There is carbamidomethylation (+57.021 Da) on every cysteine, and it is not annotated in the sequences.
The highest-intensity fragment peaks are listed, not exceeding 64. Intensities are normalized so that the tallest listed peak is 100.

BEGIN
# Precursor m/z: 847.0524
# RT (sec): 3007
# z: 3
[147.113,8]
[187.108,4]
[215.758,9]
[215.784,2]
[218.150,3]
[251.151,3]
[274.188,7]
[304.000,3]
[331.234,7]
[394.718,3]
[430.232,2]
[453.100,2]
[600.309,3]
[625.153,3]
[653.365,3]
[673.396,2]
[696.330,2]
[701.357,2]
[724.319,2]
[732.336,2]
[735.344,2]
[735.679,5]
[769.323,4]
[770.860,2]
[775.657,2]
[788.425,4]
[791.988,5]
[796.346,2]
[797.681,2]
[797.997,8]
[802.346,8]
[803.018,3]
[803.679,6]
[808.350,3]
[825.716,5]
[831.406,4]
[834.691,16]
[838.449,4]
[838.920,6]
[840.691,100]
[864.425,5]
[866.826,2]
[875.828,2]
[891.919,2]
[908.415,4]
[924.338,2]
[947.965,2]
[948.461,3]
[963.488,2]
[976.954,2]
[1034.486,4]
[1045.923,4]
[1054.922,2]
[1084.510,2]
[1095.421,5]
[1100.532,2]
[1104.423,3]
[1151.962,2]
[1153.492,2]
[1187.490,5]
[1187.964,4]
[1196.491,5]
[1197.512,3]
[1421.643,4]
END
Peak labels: 147.113 is y1 +K, 1084.510 is y8, 976.954 is y16²⁺, 724.319 is b6, 908.415 is b8 +PS, 825.716 is parent-CH4SO³⁺
Ranked matches:
1. FQSSHHPSDMTSLDQYVERM(+15.99)K (80%)
2. FQSSHHPSDM(+15.99)TSLDQYVERMK (10%)
Positional isomers that this scan does not fully resolve.
From protein: Endoplasmin (HSP90B1, Q95M18); Residues: 512-532; Precursor neutral mass: 2538.135 Da

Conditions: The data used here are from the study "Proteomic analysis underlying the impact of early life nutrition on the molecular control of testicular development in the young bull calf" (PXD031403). Taxonomy: Bos taurus. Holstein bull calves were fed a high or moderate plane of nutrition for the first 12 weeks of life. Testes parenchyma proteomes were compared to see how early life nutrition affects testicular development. Recorded for this sample: material: testes parenchyma. Peptides were generated by digestion with trypsin. Spectra were recorded on Q Exactive using HCD fragmentation.